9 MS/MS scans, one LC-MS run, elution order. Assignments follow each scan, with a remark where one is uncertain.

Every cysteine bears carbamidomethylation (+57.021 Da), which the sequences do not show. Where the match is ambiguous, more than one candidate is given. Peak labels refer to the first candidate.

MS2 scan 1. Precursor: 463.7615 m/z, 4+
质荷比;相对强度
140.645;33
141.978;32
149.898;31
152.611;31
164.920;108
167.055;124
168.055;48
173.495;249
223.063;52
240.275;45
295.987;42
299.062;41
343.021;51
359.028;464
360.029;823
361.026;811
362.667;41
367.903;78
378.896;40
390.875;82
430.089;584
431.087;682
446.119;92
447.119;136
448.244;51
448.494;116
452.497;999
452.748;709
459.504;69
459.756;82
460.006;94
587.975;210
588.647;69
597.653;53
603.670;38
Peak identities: -
Peptide: none found

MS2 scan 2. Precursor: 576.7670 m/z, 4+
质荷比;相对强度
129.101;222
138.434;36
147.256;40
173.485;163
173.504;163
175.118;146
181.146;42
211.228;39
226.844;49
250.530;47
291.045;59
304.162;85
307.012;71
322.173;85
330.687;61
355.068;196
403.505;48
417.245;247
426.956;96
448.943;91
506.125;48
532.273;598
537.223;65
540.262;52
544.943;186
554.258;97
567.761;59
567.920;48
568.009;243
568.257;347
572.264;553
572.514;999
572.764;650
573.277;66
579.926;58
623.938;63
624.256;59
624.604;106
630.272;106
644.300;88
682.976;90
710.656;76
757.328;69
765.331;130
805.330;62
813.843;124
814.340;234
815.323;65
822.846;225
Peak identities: -
Peptide: none found

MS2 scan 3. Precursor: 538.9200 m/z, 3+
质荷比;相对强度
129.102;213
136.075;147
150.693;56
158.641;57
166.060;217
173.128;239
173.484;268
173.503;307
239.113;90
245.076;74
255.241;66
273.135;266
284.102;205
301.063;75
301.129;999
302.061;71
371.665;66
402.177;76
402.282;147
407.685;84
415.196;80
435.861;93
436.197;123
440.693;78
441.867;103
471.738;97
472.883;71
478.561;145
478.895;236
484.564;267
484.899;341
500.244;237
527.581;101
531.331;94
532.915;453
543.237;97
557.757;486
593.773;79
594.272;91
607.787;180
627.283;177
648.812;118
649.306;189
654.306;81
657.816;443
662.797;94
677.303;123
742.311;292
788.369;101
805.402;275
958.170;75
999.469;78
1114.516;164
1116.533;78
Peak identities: -
Peptide: no reliable match

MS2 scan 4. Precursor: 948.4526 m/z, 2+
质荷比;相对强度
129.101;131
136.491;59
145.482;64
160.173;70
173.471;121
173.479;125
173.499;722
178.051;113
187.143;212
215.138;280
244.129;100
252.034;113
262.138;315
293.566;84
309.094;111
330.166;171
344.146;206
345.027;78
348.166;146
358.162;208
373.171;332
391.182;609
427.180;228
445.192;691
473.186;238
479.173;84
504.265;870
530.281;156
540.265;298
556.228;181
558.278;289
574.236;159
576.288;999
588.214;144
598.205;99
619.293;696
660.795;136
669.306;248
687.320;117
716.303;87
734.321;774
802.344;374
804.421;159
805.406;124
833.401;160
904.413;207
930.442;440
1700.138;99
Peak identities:
ion	m/z
y5	619.29
y3	391.18
y3-H2O	373.17
y2	262.14
a2	215.14
int(LDED)	473.19
int(LDE)	358.16
b3	330.17
y1-H2O	129.10
y2-H2O	244.13
Peptide: IESCIVVDM(+15.99)TLLDEDK
Match confidence: possible, 60%
Alternative assignments: something else - possible, 40%

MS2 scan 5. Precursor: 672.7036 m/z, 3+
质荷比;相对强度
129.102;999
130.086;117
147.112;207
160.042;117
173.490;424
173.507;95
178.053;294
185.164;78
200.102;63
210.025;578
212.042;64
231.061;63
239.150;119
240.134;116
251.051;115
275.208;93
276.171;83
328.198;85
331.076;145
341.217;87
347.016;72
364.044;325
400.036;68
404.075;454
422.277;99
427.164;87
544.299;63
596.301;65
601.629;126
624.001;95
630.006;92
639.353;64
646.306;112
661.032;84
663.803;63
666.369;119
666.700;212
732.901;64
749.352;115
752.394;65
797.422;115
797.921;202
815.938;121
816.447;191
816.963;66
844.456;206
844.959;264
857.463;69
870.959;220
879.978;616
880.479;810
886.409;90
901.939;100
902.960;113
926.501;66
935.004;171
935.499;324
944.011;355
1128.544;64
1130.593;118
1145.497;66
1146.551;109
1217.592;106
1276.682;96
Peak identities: -
Peptide: no reliable match

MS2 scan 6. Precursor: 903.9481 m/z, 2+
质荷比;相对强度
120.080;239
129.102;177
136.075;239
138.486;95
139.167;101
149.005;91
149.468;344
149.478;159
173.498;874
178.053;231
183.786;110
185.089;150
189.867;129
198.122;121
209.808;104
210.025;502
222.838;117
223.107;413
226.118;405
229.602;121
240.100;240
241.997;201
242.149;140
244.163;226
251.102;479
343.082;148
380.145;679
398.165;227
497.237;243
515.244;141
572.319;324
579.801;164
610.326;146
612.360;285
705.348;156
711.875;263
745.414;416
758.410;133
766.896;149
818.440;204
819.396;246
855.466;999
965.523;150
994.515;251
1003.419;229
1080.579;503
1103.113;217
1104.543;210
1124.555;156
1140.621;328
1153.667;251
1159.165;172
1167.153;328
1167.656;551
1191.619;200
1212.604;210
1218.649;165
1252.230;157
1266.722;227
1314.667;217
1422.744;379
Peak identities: -
Peptide: no peptide assigned

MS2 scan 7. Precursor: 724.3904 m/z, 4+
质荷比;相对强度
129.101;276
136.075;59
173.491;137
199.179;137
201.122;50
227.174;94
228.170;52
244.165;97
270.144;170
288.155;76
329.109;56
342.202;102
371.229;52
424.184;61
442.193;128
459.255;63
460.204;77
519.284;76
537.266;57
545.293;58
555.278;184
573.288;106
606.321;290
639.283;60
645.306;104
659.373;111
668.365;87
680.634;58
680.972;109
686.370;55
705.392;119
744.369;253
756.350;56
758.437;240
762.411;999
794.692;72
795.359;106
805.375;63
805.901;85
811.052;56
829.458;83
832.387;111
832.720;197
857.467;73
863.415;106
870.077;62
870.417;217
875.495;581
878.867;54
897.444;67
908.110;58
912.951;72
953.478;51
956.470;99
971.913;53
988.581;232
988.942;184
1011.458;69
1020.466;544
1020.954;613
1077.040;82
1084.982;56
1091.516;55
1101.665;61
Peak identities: -
Peptide: no confident match

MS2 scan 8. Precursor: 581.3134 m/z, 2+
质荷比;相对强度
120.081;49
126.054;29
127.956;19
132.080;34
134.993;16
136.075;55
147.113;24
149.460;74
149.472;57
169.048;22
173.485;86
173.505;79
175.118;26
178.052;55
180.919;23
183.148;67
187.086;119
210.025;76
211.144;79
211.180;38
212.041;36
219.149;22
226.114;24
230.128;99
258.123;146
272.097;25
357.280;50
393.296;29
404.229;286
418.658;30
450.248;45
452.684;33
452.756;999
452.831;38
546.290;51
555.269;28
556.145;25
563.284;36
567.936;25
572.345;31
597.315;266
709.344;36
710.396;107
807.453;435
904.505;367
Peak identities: -
Peptide: unidentified

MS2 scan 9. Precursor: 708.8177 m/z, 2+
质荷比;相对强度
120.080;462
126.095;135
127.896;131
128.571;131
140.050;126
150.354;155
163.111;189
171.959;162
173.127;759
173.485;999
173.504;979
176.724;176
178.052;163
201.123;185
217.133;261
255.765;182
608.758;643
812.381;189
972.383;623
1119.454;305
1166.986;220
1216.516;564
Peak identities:
ion	m/z
a2	173.13
y10	1216.52
b2	201.12
Peptide: SLGQCYGWVYSP
Match confidence: unlikely, 35%
Alternative assignments: something else - likely, 65%

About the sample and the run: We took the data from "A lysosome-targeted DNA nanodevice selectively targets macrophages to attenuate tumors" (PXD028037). The sample comes from Mus musculus. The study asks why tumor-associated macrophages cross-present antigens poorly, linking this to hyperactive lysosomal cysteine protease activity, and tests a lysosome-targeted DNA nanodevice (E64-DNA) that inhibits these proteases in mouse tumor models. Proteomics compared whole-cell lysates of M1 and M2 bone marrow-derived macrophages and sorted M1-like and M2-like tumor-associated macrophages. Protease for the digest: trypsin. The fragmentation method was HCD, and the measurements were made on Orbitrap Fusion Lumos.